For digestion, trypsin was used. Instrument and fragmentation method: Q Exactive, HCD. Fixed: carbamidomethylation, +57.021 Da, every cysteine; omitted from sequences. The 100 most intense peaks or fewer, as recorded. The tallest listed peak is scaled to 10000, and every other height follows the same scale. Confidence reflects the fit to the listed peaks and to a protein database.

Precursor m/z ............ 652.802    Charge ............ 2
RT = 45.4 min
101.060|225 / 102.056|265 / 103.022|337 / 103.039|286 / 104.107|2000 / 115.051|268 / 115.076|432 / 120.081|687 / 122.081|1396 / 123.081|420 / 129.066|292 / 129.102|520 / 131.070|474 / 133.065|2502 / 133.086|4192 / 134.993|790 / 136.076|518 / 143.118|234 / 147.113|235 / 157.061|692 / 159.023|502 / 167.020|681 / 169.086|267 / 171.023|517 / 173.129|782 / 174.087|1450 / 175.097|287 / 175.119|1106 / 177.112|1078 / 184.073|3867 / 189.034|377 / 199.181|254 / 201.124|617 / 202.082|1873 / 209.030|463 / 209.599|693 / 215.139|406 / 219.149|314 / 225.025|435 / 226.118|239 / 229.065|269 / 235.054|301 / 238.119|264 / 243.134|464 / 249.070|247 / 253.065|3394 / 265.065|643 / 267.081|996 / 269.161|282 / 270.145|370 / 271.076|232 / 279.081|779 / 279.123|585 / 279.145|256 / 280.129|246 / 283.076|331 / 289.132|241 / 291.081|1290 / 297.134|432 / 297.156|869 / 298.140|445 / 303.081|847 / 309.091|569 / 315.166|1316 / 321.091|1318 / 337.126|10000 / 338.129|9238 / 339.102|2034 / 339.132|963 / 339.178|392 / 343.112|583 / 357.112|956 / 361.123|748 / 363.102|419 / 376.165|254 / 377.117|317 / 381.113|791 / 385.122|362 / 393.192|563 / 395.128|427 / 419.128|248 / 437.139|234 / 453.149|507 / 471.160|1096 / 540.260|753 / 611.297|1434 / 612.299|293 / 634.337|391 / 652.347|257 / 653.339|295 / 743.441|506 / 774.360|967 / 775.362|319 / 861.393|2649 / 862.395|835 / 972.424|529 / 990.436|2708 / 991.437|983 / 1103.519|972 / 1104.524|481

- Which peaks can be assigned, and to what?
  y1 175.119; y3 393.192; y4 540.260; y5 611.297; y6 774.360; y7 861.393; y8 990.436; y9 1103.519; b2 202.082; b3 315.166; y2-NH3 289.132; y3-NH3 376.165; y8-H2O 972.424; b2-H2O 184.073; b3-H2O 297.156; b3-NH3 298.140; a2 174.087; immonium E 102.056; immonium F 120.081; immonium Y 136.076; y5 isotope 612.299; y6 isotope 775.362; y7 isotope 862.395; y8 isotope 991.437; y9 isotope 1104.524

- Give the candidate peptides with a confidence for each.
  NSLESYAFSMR - 99%

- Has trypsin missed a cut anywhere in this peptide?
  Count: 0.

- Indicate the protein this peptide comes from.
  Heat shock cognate 71 kDa protein (A0A1I8HDS6), residues 542 to 552 (shared; other genes: 7).